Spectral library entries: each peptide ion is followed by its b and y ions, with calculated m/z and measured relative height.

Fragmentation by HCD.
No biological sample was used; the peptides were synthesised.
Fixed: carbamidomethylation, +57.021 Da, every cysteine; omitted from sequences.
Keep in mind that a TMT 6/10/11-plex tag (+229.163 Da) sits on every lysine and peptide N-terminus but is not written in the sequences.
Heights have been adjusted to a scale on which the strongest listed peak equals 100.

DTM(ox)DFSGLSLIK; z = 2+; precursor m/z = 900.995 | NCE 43
345.197	63 [b1]
376.276	100 [y1]
446.245	27 [b2]
489.360	36 [y2]
593.280	1 [b3]
602.444	18 [y3]
689.476	20 [y4]
708.307	7 [b4]
802.560	4 [y5]
855.376	1 [b5]
859.581	10 [y6]
946.613	5 [y7]
999.429	2 [b7]
1093.682	5 [y8]
1112.513	1 [b8]
1208.709	2 [y9]

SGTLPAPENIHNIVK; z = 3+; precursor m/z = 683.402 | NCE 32
317.202	3 [b1]
374.224	2 [b2]
376.276	42 [y1]
420.269	64 [y5++]
475.271	13 [b3]
475.344	71 [y2]
476.811	5 [y6++]
533.832	9 [y7++]
588.355	54 [b4]
588.428	35 [y3]
646.880	28 [y9++]
673.867	38 [b11++]
682.398	5 [y10++]
702.471	100 [y4]
730.888	56 [b12++]
756.445	99 [b6]
787.430	23 [b13++]
836.965	6 [b14++]
839.530	53 [y5]
866.501	2 [y14++]
952.614	4 [y6]
982.541	16 [b8]
1066.657	4 [y7]
1096.584	37 [b9]
1195.700	2 [y8]
1209.668	36 [b10]
1292.752	3 [y9]
1460.842	2 [y11]